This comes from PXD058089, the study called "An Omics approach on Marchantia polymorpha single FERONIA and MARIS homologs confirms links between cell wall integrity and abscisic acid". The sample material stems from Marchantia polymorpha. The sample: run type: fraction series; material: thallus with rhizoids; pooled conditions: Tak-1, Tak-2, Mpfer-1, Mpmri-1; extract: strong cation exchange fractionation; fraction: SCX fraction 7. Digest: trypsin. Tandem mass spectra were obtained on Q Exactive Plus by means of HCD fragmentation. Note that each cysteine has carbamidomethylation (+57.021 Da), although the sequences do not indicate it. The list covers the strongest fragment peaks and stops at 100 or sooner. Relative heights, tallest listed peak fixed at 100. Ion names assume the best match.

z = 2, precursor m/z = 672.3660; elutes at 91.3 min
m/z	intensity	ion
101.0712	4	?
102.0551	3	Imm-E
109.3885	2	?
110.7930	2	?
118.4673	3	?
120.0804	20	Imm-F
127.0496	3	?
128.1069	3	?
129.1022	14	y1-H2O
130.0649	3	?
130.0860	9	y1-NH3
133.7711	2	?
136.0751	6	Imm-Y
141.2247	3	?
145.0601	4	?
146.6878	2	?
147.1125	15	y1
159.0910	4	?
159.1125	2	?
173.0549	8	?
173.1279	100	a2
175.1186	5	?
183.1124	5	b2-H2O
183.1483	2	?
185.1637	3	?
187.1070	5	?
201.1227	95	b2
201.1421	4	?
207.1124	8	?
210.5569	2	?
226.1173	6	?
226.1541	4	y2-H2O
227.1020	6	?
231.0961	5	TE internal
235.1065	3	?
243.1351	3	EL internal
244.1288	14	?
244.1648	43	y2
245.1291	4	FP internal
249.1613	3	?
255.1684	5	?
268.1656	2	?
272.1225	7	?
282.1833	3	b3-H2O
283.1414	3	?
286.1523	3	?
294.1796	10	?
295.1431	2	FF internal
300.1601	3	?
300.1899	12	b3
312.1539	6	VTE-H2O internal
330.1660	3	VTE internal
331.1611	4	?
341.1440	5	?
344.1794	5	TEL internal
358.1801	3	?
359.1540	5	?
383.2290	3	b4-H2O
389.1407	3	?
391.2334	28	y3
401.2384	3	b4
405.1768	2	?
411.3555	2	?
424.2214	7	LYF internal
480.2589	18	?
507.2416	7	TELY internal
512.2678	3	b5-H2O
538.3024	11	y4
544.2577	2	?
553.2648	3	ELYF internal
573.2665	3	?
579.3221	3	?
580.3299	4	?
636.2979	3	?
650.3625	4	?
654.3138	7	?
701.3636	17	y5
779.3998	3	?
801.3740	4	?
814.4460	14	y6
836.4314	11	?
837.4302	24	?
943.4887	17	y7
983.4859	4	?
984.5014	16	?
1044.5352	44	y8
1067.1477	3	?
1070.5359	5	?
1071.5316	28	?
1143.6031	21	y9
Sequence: SLVTELYFFPK (confidence 99%)
Chemical formula: C67H98N12O17 | Calculated mass: 1342.7173 Da | Bond coverage: 9 of 10 | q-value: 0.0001 | Source protein: glutathione transferase (AXG93_2646s1110, A0A176W4T0) | Location: 107-117 | Taxon: Marchantia polymorpha | Precursor neutral mass: 1342.717 Da